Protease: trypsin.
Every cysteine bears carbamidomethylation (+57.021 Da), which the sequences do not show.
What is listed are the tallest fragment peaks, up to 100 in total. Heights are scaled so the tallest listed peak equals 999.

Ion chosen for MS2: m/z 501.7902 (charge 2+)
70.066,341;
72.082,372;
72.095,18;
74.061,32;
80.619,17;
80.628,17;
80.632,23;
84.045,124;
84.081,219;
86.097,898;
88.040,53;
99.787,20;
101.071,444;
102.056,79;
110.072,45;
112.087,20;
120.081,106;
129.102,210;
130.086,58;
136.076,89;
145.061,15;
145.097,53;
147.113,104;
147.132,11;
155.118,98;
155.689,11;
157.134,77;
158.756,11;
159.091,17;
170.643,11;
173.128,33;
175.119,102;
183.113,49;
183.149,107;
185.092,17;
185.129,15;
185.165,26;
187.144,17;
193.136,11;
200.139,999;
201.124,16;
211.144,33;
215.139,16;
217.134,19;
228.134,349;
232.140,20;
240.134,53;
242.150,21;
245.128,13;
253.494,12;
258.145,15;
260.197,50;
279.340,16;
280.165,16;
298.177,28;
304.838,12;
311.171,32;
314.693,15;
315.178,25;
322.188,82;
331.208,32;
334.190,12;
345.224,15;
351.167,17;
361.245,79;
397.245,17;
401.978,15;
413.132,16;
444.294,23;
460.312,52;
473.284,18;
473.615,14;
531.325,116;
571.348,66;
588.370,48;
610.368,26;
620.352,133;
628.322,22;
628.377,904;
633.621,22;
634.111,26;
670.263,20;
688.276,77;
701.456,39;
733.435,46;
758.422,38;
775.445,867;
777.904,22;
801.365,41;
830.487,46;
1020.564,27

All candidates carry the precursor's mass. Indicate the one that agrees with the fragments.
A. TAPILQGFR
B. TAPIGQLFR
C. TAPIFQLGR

C, TAPIFQLGR. Per candidate, the matched b and y ions number 5 for A, 5 for B and 7 for C.

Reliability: 99%
Peaks accounted for:
70.066  imm(P)
74.061  a1
84.045  imm(Q-NH3)
86.097  imm(L/I)
101.071  imm(Q)
112.087  imm(R-NH3)
120.081  imm(F)
145.097  a2
175.119  y1
232.140  y2
242.150  a3
345.224  y3
473.284  y4
620.352  y5
733.435  y6
830.487  y7